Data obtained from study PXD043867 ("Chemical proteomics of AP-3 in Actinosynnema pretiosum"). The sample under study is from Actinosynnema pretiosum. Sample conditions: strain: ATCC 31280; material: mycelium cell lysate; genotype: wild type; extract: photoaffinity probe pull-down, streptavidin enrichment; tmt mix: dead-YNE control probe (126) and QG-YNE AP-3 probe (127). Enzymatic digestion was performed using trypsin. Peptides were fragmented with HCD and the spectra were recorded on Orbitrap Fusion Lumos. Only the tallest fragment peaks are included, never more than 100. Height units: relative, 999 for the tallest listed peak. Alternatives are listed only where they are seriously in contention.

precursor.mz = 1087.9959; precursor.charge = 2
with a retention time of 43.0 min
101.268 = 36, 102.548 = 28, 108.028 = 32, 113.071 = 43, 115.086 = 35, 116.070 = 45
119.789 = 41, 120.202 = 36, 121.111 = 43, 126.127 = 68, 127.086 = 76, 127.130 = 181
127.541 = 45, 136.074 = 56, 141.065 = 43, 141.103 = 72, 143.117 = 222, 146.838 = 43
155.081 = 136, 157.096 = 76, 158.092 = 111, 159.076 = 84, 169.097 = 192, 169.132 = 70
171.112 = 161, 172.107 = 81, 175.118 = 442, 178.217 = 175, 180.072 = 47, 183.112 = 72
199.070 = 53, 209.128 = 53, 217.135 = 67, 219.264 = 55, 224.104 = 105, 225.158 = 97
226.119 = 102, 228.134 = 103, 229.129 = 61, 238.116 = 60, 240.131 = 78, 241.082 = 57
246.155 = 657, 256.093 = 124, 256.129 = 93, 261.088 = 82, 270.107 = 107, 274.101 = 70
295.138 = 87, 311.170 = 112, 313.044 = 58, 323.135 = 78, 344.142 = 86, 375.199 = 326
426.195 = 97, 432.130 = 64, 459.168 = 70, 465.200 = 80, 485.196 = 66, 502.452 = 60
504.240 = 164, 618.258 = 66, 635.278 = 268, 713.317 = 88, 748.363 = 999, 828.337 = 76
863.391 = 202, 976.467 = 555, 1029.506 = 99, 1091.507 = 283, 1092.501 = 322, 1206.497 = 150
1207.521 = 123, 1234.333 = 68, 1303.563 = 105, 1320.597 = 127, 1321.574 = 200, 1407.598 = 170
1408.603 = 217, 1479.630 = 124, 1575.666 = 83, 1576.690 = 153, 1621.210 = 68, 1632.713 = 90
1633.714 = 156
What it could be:
1. VGLGTDGPASNDDLDLMEEAR (prob. 99%)
Mods: none | Elemental formula: C88H143N25O37S | Calculated mass: 2173.9797 Da | Precursor error: -1.1 ppm | Matched intensity: 65% | Cleavages seen: 12 of 20 | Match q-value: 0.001 | From protein: Amidohydrolase family protein (KCV87_20860, A0AA45L359) | Position in protein: 295-315 | Residues whose order the peaks leave open: V1-G2, L3-D6, G7-A9, S10-D12
Peak assignments:
748.363: y6
246.155: y2
976.467: y8
175.118: y1
375.199: y3
1092.501: y9 M+1
1091.507: y9
635.278: y5
143.117: int(GL-CO)
1408.603: y12 M+1
863.391: y7
169.097: int(PA)
1407.598: y12
504.240: y4
171.112: int(GL)
1633.714: y15 M+1
155.081: int(GP)
256.093: int(GTD-H2O)
158.092: y1-NH3
270.107: int(DGP)
228.134: int(GLG)
226.119: int(GPA)
256.129: int(PAS)
1632.713: y15
344.142: int(DDL)
159.076: int(GT)
261.088: int(ME)
127.086: int(GP-CO)
157.096: b2
141.103: int(PA-CO)
274.101: int(GTD)
459.168: int(DDLD)
618.258: y5-NH3
485.196: int(PASND)
229.129: y2-NH3
238.116: int(PAS-H2O)
141.065: int(GT-H2O)